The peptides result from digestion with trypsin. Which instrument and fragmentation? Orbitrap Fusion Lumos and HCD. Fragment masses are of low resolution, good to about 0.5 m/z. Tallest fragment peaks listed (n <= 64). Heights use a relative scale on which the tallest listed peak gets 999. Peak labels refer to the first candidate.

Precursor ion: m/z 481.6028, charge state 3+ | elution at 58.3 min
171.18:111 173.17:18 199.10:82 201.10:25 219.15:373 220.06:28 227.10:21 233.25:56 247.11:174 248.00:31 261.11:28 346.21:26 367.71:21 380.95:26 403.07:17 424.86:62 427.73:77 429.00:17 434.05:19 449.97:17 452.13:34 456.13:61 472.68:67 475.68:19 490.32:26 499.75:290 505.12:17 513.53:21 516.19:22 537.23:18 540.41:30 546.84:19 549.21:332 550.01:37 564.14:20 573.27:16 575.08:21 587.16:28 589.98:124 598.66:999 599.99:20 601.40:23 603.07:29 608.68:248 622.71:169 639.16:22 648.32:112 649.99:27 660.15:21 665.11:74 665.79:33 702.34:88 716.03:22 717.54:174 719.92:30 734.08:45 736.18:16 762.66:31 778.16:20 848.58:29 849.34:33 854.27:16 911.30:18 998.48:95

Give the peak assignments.
219.15 a2, 247.11 b2, 346.21 b3, 427.73 y7++, 456.13 y8++, 499.75 y9++, 549.21 y10++, 589.98 y11-H2O++, 598.66 y11++, 648.32 y12++, 717.54 y6, 998.48 y9

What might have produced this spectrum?
FVVVSGHGLIQMR
Certainty: 99%

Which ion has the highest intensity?
The ion observed at m/z 598.66 is y11++. It represents the last 11 residues (VVSGHGLIQMR), charge 2+.

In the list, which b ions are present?
b2 and b3.